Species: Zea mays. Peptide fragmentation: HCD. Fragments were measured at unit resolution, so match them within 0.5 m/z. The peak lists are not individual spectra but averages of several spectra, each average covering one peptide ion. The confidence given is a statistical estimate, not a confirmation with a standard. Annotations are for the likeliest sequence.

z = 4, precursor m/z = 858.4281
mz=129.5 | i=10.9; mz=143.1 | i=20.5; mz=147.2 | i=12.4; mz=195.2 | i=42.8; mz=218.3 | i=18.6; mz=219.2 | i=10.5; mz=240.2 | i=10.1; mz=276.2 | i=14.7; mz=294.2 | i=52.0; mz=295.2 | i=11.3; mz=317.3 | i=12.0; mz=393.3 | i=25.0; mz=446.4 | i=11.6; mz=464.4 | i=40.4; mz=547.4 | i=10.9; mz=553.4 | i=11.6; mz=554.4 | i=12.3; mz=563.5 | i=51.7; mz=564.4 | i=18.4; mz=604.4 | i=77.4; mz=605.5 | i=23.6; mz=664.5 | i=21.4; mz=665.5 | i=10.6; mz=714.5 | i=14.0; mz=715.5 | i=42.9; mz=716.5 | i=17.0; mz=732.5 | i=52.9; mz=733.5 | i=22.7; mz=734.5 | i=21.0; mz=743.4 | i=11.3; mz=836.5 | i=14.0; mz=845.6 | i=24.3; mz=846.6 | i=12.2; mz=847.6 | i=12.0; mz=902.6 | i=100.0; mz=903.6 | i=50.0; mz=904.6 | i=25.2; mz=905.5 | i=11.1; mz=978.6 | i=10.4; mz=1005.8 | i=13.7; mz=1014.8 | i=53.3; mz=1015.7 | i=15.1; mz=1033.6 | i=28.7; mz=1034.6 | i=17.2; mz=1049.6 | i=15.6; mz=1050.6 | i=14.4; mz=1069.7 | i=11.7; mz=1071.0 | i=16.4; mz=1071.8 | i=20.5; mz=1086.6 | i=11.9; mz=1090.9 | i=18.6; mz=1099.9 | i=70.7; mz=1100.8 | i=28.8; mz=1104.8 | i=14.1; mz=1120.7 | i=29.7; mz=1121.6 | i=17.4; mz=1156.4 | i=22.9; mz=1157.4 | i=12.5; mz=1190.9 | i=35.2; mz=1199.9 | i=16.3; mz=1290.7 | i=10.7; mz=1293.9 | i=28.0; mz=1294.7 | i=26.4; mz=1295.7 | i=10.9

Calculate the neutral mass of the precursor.
In daltons, 3429.683, from (m/z − 1.00728) × 4.

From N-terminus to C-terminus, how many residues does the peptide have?
Residue count: 35.

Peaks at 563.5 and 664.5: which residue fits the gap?
Observed 101.0, residue mass 101.0, matched to threonine (T).

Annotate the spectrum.
y1 = 147.2, y2 = 218.3, y3 = 317.3, y4 = 446.4, y5 = 547.4, y6 = 604.4, y7 = 732.5, y8 = 845.6, y9 = 902.6, y10 = 1033.6, y11 = 1120.7, y13 = 1290.7, y22++ = 1104.8, b2 = 195.2, b3 = 294.2, b4 = 393.3, b5 = 464.4, b6 = 563.5, b7 = 664.5, b9 = 836.5, b21++ = 1014.8, b22++ = 1071.0, b23++ = 1099.9, b24++ = 1156.4, b25++ = 1199.9, b27++ = 1293.9, y7-NH3 = 715.5, b3-H2O = 276.2, b21-H2O++ = 1005.8, b23-H2O++ = 1090.9, b25-H2O++ = 1190.9, y7-H2O or b22+++ = 714.5, b6 iso1 = 564.4, y6 iso1 = 605.5, b7 iso1 = 665.5, y7-NH3 iso1 = 716.5, y7 iso1 = 733.5, y8 iso1 = 846.6, y9 iso1 = 903.6, y10 iso1 = 1034.6, y11 iso1 = 1121.6

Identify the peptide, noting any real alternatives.
GHVVAVTGDGTNDAPALHEADIGLSMGIQGTEVAK
How sure: very strong, 99%
Runners-up: none

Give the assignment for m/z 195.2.
m/z 195.2 is assigned as b2, that is, the first 2 residues (GH), charge 1+.

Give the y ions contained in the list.
y1, y2, y3, y4, y5, y6, y7, y8, y9, y10, y11, y13 and y22.

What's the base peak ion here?
m/z 902.6 = y9; the last 9 residues (GIQGTEVAK), charge 1+.